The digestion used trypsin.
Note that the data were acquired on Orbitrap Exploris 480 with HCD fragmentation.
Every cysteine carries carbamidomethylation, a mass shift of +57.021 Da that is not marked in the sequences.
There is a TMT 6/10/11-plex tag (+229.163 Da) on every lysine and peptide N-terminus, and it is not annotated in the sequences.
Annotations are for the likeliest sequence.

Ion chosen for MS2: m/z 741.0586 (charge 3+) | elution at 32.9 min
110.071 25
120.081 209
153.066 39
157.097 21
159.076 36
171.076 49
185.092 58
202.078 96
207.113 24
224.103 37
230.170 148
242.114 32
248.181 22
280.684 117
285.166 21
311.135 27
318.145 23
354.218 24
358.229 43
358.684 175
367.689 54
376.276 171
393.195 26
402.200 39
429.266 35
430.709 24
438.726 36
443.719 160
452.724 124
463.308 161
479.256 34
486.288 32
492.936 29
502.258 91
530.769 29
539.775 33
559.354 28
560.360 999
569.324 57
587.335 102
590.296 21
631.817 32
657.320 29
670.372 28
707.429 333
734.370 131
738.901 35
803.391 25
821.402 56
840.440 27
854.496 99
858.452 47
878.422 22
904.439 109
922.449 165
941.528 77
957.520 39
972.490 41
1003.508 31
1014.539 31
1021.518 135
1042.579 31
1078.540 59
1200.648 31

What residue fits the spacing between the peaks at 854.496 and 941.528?
For a gap of 87.032, the match is serine (S), with residue mass 87.032.

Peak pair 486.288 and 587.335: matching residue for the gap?
Gap of 101.047 observed, consistent with residue mass 101.048 for threonine (T).

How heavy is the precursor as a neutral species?
Evaluating 3 × (m/z − 1.00728) gives 2220.154 Da.

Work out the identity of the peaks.
y1 = 376.276 | y2 = 463.308 | y3 = 560.360 | y3++ = 280.684 | y4 = 707.429 | y4++ = 354.218 | y5 = 854.496 | y6 = 941.528 | y7 = 1042.579 | y9 = 1200.648 | b1 = 358.229 | b2 = 429.266 | b3 = 486.288 | b4 = 587.335 | b5 = 734.370 | b6 = 821.402 | b7 = 922.449 | b8 = 1021.518 | b9 = 1078.540 | b4-H2O = 569.324 | b5-CH4SO = 670.372 | b6-H2O = 803.391 | b7-CH4SO = 858.452 | b7-H2O = 904.439 | b8-CH4SO = 957.520 | b8-H2O = 1003.508 | b9-CH4SO = 1014.539 | int(VG) = 157.097 | int(GT) = 159.076 | int(PS) = 185.092 | Imm-F = 120.081 | cleaved tag = 230.170

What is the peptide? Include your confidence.
#1 QAGTM(+15.99)STVGTTSFFPSK - firm, 99%

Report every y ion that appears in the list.
y1, y2, y3, y4, y5, y6, y7 and y9.

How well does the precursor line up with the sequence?
The calculated value is m/z 741.0573, and the resulting error is +1.7 ppm.